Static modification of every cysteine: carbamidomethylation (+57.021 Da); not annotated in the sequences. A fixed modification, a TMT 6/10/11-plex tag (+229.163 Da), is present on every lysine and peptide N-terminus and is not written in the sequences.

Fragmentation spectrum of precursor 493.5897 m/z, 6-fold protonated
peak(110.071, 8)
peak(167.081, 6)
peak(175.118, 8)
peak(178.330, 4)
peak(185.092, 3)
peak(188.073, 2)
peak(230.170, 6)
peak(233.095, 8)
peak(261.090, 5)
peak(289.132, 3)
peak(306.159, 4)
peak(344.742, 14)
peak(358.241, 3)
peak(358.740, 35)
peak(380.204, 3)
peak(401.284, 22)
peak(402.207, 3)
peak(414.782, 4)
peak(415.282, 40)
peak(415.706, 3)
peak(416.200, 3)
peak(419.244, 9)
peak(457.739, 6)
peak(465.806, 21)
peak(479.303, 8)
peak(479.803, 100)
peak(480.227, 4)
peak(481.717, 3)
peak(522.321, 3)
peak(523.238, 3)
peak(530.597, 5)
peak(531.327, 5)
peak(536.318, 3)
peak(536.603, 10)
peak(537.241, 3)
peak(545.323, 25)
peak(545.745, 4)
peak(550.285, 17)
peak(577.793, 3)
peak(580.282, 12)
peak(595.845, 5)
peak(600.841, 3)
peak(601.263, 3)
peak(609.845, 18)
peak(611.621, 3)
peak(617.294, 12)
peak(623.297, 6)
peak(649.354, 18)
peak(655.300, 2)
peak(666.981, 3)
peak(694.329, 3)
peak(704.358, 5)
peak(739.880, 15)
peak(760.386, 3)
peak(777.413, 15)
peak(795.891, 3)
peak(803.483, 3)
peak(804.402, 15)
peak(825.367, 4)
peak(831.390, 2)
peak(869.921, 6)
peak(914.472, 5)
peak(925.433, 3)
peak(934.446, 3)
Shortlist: {"EKLEMEMEAARHEHQVMLMR": "confident"}
Formula: C119[13C]8H212N34[15N]2O36S4
Calculated monoisotopic mass: 2955.4957 Da
Precursor error: -0.4 ppm
Bonds covered: 15 of 19
Source protein: Non-POU domain-containing octamer-binding protein (NONO, Q15233)
Protein positions: 294-313
Labelled peaks:
110.071  imm H
175.118  y1
230.170  tag ion
233.095  EM-CO internal
261.090  EM internal
289.132  y2-NH3
306.159  y2
358.740  b2++
415.282  b3++
419.244  y3
457.739  y7++
479.803  b4++
536.318  b5-H2O++
536.603  y13+++
545.323  b5++
550.285  y4
580.282  y14+++
600.841  b6-H2O++
609.845  b6++
623.297  y15+++
649.354  y5
666.981  y16+++
704.358  y11++
739.880  b8++
760.386  y6-NH3
777.413  y6
795.891  y13-NH3++
804.402  y13++
869.921  y14++
914.472  y7
925.433  y15-H2O++
934.446  y15++

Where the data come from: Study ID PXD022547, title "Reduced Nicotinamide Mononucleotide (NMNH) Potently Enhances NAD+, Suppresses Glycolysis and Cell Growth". The sample analysed here came from Homo sapiens. Conditions of this sample: material: cultured cells. The enzyme used for digestion was trypsin. The mass spectrometer used was Orbitrap Fusion Lumos, with HCD as the fragmentation method.